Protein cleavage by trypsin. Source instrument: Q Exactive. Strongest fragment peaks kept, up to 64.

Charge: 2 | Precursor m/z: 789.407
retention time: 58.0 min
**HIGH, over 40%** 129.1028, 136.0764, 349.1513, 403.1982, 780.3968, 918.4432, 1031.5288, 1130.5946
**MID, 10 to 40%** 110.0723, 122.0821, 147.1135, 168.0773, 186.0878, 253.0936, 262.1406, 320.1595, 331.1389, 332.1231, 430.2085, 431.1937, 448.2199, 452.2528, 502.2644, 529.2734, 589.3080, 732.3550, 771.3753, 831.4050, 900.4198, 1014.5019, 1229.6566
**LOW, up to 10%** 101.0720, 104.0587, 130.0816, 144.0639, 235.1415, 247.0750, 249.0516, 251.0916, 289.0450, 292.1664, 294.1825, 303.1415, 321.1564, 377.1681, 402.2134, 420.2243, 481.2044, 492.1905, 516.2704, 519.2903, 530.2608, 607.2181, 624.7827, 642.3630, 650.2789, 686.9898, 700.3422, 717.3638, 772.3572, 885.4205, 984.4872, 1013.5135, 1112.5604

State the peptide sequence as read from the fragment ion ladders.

For the precursor at m/z 789.407 in charge state 2+, the neutral mass is 1576.799 Da.

y-ion series, C-terminus onward, starting at 19.018 (water plus a proton):
y1 147.1135: +128.0957 = K
y2 294.1825: +147.0690 = F
y4 452.2528: +158.0703 = a gap, perhaps A + S, or G + T
y5 589.3080: +137.0552 = H
y6 717.3638: +128.0558 = Q
y7 831.4050: +114.0412 = N
y8 918.4432: +87.0382 = S
y9 1031.5288: +113.0856 = L/I
y10 1130.5946: +99.0658 = V
y11 1229.6566: +99.0620 = V
Step from the final y ion to the whole peptide (MH+): 348.15 = an unresolved gap

The b series is read from the N-terminus and starts from a proton (1.007):
b2 186.0878: +185.0805 = a gap, perhaps A + N, or G + Q
b3 349.1513: +163.0635 = Y
b4 448.2199: +99.0686 = V

That gives {185.0805}YVVLSNQH{158.0703}FK; these steps do not settle the rest. L is written for L/I.

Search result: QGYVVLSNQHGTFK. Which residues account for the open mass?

185.0805 Da is QG, whose residues add up to 185.080.
158.0703 Da is GT, whose residues add up to 158.069.
Total: 1576.800 Da calculated, 1576.799 Da from the precursor.

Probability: 0.99
Matched peaks: 1031.5288 y9, 918.4432 y8, 1130.5946 y10, 349.1513 b3, 136.0764 imm(Y), 129.1028 y1-H2O, 780.3968 p-H2O++, 431.1937 b4-NH3, 332.1231 b3-NH3, 1229.6566 y11, 589.3080 y5, 186.0878 b2, 168.0773 b2-H2O, 430.2085 b4-H2O, 147.1135 y1, 448.2199 b4, 452.2528 y4, 110.0723 imm(H), 529.2734 b5-H2O, 831.4050 y7, 320.1595 internal-GYV, 331.1389 b3-H2O, 900.4198 y8-H2O, 1014.5019 y9-NH3, 420.2243 a4, 530.2608 b5-NH3, 294.1825 y2, 321.1564 a3, 516.2704 y9++, 1013.5135 y9-H2O, 700.3422 y6-NH3, 101.0720 a1, 642.3630 b6-H2O, 717.3638 y6